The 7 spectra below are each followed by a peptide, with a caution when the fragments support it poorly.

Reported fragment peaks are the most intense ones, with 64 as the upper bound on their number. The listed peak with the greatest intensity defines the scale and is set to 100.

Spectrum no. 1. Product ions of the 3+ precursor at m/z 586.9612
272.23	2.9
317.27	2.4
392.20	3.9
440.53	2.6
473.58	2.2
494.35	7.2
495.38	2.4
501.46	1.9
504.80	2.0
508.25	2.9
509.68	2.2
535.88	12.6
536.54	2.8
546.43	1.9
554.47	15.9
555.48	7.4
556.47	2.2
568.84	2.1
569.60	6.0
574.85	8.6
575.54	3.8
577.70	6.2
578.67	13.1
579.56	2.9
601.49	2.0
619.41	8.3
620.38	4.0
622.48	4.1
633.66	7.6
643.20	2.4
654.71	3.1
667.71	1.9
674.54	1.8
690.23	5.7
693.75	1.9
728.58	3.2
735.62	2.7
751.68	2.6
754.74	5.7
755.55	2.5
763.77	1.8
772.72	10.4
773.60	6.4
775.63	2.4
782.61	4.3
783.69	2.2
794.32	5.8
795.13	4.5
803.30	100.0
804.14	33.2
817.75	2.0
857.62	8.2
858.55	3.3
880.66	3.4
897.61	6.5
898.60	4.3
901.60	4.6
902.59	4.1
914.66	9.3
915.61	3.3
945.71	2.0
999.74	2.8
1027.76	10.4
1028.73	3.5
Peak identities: 494.35 y4; 803.30 y14(2+); 535.88 y14(3+); 495.38 y4 M+1
Leading candidate: GPPEADKLAEEQGYVR
Reliability: firm, 99%
Alternative assignments: none
Precursor mass error: +1.9 ppm
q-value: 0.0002
Protein match: Glucose-6-phosphate 1-dehydrogenase (SELMODRAFT_151970, D8S287)

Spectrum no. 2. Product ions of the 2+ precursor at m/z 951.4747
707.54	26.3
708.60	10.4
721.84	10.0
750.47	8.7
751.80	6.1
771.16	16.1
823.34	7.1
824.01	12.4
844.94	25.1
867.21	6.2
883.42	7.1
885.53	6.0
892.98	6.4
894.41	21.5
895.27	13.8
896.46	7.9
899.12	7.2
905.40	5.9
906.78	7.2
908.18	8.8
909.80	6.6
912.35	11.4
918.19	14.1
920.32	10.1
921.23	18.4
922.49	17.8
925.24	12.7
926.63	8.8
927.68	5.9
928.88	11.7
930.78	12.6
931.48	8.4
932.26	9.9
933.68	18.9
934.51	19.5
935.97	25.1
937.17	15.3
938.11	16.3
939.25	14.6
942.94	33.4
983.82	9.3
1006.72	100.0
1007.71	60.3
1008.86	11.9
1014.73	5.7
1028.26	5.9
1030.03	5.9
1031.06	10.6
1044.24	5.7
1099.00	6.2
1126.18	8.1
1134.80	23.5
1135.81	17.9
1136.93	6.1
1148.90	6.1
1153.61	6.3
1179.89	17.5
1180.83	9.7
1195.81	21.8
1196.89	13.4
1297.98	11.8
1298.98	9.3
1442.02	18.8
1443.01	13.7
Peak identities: 707.54 y7; 1006.72 y10 +PSD; 1134.80 y11 +K; 1297.98 y12 +Y; 1442.02 y14 +GS; 771.16 y15(2+) +V; 1195.81 b11; 750.47 b7-H2O; 942.94 precursor-H2O(2+); 708.60 y7 M+1; 1007.71 y10 M+1; 1135.81 y11 M+1; 1196.89 b11 M+1; 1298.98 y12 M+1; 1443.01 y14 M+1
Leading candidate: DVFVGSYKPSDAFTGGVR
Reliability: good, 90%
Alternative assignments: none
Precursor mass error: +1.5 ppm
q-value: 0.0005

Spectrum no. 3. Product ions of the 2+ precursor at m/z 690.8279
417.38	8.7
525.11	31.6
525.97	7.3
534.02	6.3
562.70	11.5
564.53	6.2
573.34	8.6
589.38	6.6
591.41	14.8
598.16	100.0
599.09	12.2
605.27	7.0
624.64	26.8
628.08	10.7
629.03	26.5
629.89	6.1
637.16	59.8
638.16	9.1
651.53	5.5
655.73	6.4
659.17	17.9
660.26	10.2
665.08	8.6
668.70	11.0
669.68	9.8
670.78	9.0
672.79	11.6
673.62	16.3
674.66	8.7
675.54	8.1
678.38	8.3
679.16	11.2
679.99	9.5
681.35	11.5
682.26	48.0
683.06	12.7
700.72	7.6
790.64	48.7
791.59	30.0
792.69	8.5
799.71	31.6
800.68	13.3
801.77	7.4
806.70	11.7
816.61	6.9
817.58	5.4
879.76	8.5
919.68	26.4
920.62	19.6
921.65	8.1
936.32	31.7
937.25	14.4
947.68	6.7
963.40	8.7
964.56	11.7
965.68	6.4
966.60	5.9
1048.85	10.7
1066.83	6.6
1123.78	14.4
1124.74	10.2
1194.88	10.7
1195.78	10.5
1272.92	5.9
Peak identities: 417.38 y3 +LER; 564.53 y4 +F; 790.64 y6 +PE; 919.68 y7 +E; 534.02 y8(2+) +M[Oxidation]; 1123.78 y9 +G; 562.70 y9(2+); 1194.88 y10 +A; 598.16 y10(2+); 591.41 b6; 964.56 b9 +PEF; 525.11 y8-H2O(2+); 573.34 b6-H2O; 682.26 precursor-H2O(2+); 791.59 y6 M+1; 920.62 y7 M+1; 965.68 b9 M+1; 1124.74 y9 M+1
Leading candidate: SVAGM[Oxidation]EPEFLER
Reliability: firm, 99%
Alternative assignments: none
Precursor mass error: +1.5 ppm
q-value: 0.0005

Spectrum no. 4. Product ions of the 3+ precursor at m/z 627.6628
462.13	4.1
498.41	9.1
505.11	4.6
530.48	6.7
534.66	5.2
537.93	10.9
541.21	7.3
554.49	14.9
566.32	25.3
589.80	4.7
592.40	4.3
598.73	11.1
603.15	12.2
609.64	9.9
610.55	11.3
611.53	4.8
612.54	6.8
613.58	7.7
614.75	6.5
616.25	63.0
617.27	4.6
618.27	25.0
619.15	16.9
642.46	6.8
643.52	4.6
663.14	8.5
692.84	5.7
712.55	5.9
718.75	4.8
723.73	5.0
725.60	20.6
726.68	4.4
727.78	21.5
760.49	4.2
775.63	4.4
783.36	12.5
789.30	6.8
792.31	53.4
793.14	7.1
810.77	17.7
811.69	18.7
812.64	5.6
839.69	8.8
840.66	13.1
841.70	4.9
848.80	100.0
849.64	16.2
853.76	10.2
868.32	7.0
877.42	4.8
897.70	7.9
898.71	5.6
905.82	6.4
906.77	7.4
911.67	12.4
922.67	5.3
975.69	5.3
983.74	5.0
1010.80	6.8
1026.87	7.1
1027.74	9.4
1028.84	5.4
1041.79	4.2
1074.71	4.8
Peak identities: 498.41 y4; 840.66 y7 +KVD; 598.73 y11(2+); 663.14 y12(2+) +E; 727.78 y13(2+) +E; 792.31 y14(2+) +E; 848.80 y15(2+) +L; 566.32 y15(3+); 841.70 y7 M+1
Leading candidate: GQLEEEKGGIKVDGFFK
Reliability: firm, 99%
Alternative assignments: none
Precursor mass error: -0.7 ppm
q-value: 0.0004

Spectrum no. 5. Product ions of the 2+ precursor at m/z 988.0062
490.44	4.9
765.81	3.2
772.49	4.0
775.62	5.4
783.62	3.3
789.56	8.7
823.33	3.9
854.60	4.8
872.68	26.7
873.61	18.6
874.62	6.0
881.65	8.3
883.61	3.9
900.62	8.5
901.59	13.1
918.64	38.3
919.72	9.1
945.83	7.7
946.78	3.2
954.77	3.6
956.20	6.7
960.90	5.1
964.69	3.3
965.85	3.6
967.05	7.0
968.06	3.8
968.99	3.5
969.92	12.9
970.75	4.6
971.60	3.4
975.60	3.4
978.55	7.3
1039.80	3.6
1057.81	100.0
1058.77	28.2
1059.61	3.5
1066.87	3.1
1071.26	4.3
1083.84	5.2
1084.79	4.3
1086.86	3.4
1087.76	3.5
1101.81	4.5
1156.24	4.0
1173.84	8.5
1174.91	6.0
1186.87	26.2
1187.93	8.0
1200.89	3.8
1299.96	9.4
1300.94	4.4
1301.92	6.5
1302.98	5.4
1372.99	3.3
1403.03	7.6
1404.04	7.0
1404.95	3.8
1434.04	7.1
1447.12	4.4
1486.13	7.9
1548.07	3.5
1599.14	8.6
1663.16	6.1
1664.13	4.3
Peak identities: 490.44 y4; 775.62 y7 +TAI; 960.90 y9 +GQ; 1057.81 y10 +P; 1186.87 y11 +E; 1299.96 y12 +L; 1548.07 y14 +TM[Oxidation]; 1663.16 y15 +D; 881.65 y16(2+) +V; 789.56 b7; 918.64 b8 +E; 1200.89 b11 +PGQ; 1301.92 b12 +T; 1372.99 b13 +A; 1599.14 b15 +II; 1039.80 y10-H2O; 872.68 y16-H2O(2+); 772.49 b7-NH3; 900.62 b8-H2O; 901.59 b8-NH3; 919.72 b8 M+1; 1058.77 y10 M+1; 1187.93 y11 M+1; 1300.94 y12 M+1; 1302.98 b12 M+1; 1664.13 y15 M+1
Leading candidate: NVVDTM[Oxidation]LEPGQTAIIETK
Reliability: firm, 99%
Alternative assignments: none
Precursor mass error: -0.1 ppm
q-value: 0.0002

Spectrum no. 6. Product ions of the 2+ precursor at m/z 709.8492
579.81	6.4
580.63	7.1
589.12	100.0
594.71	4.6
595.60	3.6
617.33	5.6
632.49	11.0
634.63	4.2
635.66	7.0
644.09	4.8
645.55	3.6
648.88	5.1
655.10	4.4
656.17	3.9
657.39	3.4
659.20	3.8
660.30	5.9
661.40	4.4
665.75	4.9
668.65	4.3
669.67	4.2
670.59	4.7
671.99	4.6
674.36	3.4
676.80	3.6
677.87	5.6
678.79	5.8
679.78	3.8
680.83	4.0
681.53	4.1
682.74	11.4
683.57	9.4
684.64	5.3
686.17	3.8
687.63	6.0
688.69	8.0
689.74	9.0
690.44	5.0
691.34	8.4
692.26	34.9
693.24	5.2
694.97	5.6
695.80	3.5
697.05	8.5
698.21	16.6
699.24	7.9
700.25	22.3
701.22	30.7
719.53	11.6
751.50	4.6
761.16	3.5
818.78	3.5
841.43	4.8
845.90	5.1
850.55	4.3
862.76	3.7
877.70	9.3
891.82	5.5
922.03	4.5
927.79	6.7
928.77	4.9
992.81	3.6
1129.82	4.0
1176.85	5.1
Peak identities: 632.49 y5; 719.53 y6 +S; 877.70 y8 +GT; 589.12 y11(2+) +PSD; 700.25 b7; 701.22 precursor-H2O(2+)
Leading candidate: ELPSDGTSPNFVR
Reliability: firm, 98%
Alternative assignments: none
Precursor mass error: +0.1 ppm
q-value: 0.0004
Protein match: Selenoprotein O (SELMODRAFT_180861, D8SLQ3)

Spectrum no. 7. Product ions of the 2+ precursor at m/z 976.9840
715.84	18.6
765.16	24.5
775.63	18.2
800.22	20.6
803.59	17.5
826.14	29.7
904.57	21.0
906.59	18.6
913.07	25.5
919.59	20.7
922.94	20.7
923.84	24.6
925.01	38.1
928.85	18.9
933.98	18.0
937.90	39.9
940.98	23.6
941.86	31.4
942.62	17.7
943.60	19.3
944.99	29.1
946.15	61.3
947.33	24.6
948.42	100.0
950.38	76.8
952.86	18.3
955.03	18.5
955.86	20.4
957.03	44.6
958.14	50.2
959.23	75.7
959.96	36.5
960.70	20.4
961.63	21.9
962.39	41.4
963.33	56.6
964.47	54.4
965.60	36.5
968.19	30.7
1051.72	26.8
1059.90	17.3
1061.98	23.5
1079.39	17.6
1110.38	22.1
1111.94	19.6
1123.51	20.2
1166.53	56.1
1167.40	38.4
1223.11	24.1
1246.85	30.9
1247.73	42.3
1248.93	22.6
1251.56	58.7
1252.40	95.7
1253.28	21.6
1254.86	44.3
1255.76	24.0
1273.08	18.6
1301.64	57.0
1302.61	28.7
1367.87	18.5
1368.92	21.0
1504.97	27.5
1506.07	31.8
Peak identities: 1367.87 y12; 968.19 precursor-H2O(2+)
Leading candidate: VHIVHLSDADESMQMIK
Reliability: fair, 70%
Alternative assignments: none

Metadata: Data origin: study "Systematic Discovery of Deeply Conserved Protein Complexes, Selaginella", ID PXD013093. The sample was prepared from Selaginella moellendorffii. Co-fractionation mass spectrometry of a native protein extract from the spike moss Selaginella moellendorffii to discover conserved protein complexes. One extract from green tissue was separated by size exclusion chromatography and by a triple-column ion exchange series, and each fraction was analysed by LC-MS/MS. Digest: trypsin. Acquisition was done on Orbitrap Fusion Lumos. Fragment masses are of low resolution, good to about 0.5 m/z.